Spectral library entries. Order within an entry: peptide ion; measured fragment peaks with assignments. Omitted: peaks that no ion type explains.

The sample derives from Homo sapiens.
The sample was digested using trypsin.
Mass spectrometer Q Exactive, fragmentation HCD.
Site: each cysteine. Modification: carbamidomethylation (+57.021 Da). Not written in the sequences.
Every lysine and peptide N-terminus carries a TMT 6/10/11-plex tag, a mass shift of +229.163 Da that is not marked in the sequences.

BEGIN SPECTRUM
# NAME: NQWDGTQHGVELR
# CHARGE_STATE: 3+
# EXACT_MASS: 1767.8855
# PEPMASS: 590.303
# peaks
pico 157.097 intens. 39 GV internal
pico 158.092 intens. 121 y1-NH3
pico 159.076 intens. 18 GT internal
pico 159.092 intens. 211 imm(W)
pico 167.093 intens. 36 HG-CO internal
pico 175.119 intens. 455 y1
pico 195.088 intens. 98 HG internal
pico 230.170 intens. 317 cleaved tag
pico 271.176 intens. 101 y2-NH3
pico 286.140 intens. 77 GVE internal
pico 288.203 intens. 558 y2
pico 294.155 intens. 48 HGV internal
pico 316.217 intens. 51 a1
pico 344.213 intens. 256 b1
pico 355.701 intens. 180 y6^2+
pico 400.217 intens. 44 y3-NH3
pico 410.724 intens. 20 y7-H2O^2+
pico 411.217 intens. 78 y7-NH3^2+
pico 417.246 intens. 104 y3
pico 423.199 intens. 100 HGVE internal
pico 444.276 intens. 151 a2
pico 472.272 intens. 566 b2
pico 498.766 intens. 18 y9^2+
pico 516.313 intens. 95 y4
pico 556.310 intens. 20 y5-NH3
pico 573.336 intens. 1000 y5
pico 598.783 intens. 24 b8^2+
pico 627.296 intens. 96 b9^2+
pico 630.355 intens. 81 a3
pico 658.351 intens. 156 b3
pico 693.365 intens. 41 y6-NH3
pico 710.395 intens. 429 y6
pico 756.352 intens. 45 b4-NH3
pico 773.378 intens. 549 b4
pico 821.430 intens. 118 y7-NH3
pico 830.399 intens. 217 b5
pico 838.452 intens. 117 y7
pico 903.453 intens. 108 a6
pico 913.435 intens. 119 b6-H2O
pico 931.446 intens. 147 b6
pico 996.522 intens. 79 y9
pico 1031.508 intens. 51 a7
pico 1042.488 intens. 19 b7-NH3
pico 1059.506 intens. 166 b7
pico 1111.545 intens. 47 y10
END SPECTRUM
Confidence in the match: 99%

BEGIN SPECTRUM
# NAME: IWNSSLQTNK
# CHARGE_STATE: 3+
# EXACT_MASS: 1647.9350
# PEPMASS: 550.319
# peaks
pico 159.092 intens. 19 imm(W)
pico 230.170 intens. 1000 cleaved tag
pico 242.150 intens. 25 LQ internal
pico 315.259 intens. 239 a1
pico 343.254 intens. 580 b1
pico 351.211 intens. 141 y4-H2O^2+
pico 376.275 intens. 470 y1
pico 473.292 intens. 131 y2-NH3
pico 490.319 intens. 515 y2
pico 529.334 intens. 269 b2
pico 573.355 intens. 28 y3-H2O
pico 574.341 intens. 19 y3-NH3
pico 591.366 intens. 655 y3
pico 615.382 intens. 80 a3
pico 643.378 intens. 349 b3
pico 701.414 intens. 108 y4-H2O
pico 702.404 intens. 269 y4-NH3
pico 712.399 intens. 179 b4-H2O
pico 719.425 intens. 223 y4
pico 730.407 intens. 316 b4
pico 789.446 intens. 218 a5
pico 799.430 intens. 469 b5-H2O
pico 817.440 intens. 428 b5
pico 902.526 intens. 81 a6
pico 912.516 intens. 26 b6-H2O
pico 930.524 intens. 97 b6
END SPECTRUM
Confidence in the match: 99%